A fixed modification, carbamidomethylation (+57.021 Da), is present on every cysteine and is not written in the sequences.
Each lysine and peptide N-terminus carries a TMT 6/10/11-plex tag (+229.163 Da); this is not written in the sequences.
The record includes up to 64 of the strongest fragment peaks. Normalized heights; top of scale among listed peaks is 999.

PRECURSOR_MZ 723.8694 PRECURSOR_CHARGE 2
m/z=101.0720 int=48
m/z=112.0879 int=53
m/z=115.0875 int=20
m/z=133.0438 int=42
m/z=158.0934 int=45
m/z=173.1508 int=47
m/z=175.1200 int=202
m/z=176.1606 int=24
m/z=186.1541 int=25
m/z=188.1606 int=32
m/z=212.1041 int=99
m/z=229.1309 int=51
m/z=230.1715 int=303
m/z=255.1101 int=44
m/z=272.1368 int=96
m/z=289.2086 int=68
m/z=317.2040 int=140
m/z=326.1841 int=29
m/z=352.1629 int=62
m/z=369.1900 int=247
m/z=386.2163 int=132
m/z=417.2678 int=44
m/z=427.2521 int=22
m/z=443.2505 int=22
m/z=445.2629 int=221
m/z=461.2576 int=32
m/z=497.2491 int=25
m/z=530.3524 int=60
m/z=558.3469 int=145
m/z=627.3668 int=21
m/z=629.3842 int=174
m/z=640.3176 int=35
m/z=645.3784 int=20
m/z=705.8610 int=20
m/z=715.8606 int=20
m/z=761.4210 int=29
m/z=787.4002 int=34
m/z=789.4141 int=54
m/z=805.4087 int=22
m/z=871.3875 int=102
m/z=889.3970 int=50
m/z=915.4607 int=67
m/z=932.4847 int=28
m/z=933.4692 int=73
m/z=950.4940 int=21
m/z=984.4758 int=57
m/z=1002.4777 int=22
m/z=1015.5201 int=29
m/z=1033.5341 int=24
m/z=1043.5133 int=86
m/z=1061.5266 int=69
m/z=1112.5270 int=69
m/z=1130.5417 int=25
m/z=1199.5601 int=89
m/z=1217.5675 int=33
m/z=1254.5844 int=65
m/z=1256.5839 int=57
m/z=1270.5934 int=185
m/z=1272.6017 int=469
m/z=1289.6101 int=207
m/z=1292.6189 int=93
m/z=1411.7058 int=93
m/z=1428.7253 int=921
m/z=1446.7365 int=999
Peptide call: no peptide assigned
Neutral mass: 1445.724 Da

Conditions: The biological source of the sample is Cupriavidus necator H16. The enzyme used for digestion was trypsin. MS used: Q Exactive. Where isotope peaks gave a fragment's charge, it was converted to its singly charged m/z.